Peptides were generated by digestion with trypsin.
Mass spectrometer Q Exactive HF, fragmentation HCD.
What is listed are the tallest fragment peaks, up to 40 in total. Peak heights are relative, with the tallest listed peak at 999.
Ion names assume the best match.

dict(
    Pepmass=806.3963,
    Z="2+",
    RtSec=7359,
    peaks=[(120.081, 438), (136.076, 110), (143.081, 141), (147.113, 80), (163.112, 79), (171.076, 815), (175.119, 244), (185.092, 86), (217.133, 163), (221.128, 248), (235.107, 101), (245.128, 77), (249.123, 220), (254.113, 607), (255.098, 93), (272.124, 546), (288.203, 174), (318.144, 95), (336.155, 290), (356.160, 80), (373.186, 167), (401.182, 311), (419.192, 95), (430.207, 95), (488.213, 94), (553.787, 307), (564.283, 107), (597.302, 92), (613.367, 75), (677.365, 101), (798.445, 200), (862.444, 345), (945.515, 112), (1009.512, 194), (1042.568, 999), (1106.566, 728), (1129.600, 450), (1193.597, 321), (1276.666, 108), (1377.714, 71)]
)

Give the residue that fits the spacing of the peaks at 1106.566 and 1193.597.
With a residue mass of 87.032, serine (S) matches the gap of 87.031.

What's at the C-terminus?
Arginine, written R.

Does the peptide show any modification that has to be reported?
Yes, it carries acetylation on the N-terminus and oxidation on M10.

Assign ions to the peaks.
y(1) = 175.119; y(2) = 288.203; y(4) = 564.283; y(5) = 677.365; y(7) = 862.444; y(8) = 1009.512; y(9) = 1106.566; y(9)++ = 553.787; y(10) = 1193.597; y(10)++ = 597.302; b(1) = 171.076; b(2) = 272.124; b(3) = 419.192; y(5)-CH4SO = 613.367; y(7)-CH4SO = 798.445; y(8)-CH4SO = 945.515; y(9)-CH4SO = 1042.568; y(10)-CH4SO = 1129.600; y(11)-CH4SO = 1276.666; y(12)-CH4SO = 1377.714; b(2)-H2O = 254.113; b(2)-NH3 = 255.098; b(3)-H2O = 401.182; b(4)-H2O = 488.213; a(1) = 143.081; int(SP) = 185.092; int(PF-CO) = 217.133; int(TF-CO) = 221.128; int(FS) = 235.107; int(PF) = 245.128; int(TF) = 249.123; int(TFS-H2O) = 318.144; int(TFS) = 336.155; int(PFGQ) = 430.207; immonium F = 120.081

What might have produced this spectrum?
[Acetyl]-QTFSPFGQIM[Oxidation]EIR
Confidence in the match: 0.90